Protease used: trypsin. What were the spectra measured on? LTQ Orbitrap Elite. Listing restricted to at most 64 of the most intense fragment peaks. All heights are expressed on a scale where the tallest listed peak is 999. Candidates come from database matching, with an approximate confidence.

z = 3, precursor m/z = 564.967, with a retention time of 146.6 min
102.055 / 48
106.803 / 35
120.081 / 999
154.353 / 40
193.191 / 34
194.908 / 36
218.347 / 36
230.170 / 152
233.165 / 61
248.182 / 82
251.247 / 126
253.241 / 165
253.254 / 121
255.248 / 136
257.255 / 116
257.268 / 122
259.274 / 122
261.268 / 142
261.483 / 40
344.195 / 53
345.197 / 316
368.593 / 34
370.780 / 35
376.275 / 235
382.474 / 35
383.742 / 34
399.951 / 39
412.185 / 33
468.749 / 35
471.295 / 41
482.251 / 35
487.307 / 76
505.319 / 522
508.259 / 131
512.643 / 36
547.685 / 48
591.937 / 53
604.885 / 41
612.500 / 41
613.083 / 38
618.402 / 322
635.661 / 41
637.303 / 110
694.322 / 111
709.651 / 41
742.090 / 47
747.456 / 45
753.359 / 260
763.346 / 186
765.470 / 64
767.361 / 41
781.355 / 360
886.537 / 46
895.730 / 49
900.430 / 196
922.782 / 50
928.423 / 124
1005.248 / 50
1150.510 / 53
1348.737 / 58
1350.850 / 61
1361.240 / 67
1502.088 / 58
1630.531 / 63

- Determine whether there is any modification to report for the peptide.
  The answer is yes: a TMT 6/10/11-plex tag on the N-terminus, deamidation on N1 and a TMT 6/10/11-plex tag on K10.

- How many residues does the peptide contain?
  The peptide has 10 residues.

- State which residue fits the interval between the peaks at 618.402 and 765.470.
  The two peaks differ by 147.068; this matches phenylalanine (F), residue mass 147.068.

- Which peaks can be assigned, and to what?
  102.06	imm. E
120.08	imm. F
230.17	intact tag
345.20	b1+
376.28	y1+
487.31	y2-H2O+
505.32	y2+
508.26	b2+
618.40	y3+
637.30	b3+
694.32	b4+
747.46	y4-H2O+
753.36	a5+
763.35	b5-H2O+
765.47	y4+
781.36	b5+
900.43	a6+
928.42	b6+

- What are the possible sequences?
  [+229.1629]-N[+0.9840]YEGSFFLEK[+229.1629]
Confidence: secure

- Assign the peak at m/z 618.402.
  m/z 618.402 is labelled y3+, which refers to the last 3 residues (LEK), charge 1+.

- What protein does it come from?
  Vitellogenin domain-containing protein (MGAL_10B076141, A0A8B6HLJ4), residues 632 to 641 (not unique: other genes encoding it, 2).

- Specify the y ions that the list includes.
  y1, y2, y3 and y4.

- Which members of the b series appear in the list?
  b1, b2, b3, b4, b5 and b6.